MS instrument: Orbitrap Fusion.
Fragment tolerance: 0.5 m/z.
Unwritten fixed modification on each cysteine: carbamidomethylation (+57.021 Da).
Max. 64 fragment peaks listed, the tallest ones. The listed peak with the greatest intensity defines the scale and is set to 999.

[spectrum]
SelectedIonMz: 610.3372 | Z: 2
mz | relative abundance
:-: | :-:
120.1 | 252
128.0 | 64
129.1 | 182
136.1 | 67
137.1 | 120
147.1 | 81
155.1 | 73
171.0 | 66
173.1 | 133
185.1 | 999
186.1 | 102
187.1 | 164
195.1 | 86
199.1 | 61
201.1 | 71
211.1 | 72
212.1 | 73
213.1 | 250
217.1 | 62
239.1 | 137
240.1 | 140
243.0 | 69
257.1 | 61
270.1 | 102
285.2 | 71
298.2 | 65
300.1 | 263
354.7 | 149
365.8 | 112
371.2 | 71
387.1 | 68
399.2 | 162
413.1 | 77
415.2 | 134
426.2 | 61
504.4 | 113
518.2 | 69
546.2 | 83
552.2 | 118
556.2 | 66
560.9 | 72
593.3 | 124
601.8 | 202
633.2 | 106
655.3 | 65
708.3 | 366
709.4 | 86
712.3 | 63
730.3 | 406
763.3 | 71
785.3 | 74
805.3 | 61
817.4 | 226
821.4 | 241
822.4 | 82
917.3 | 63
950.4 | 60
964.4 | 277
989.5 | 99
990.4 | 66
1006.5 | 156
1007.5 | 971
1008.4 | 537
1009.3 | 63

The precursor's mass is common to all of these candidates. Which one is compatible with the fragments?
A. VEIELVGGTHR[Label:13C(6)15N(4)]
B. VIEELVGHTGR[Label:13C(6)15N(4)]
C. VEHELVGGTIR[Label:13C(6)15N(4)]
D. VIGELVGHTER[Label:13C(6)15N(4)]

Answer: D
Series b and y, matched ions: 3 for A, 6 for B, 8 for C and 15 for D.

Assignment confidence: 0.99
Marked peaks: y1 or a2 = 185.1, b2-H2O = 195.1, b2 = 213.1, b3 = 270.1, y6^2+ = 354.7, a4 = 371.2, b4 = 399.2, y3 = 415.2, y9^2+ = 504.4, y4 = 552.2, y10^2+ = 560.9, b6-H2O = 593.3, y6 = 708.3, y6 M+1 = 709.4, b8 = 805.3, y7 = 821.4, y7 M+1 = 822.4, y8 = 950.4, y9-H2O = 989.5, y9 = 1007.5, y9 M+1 = 1008.4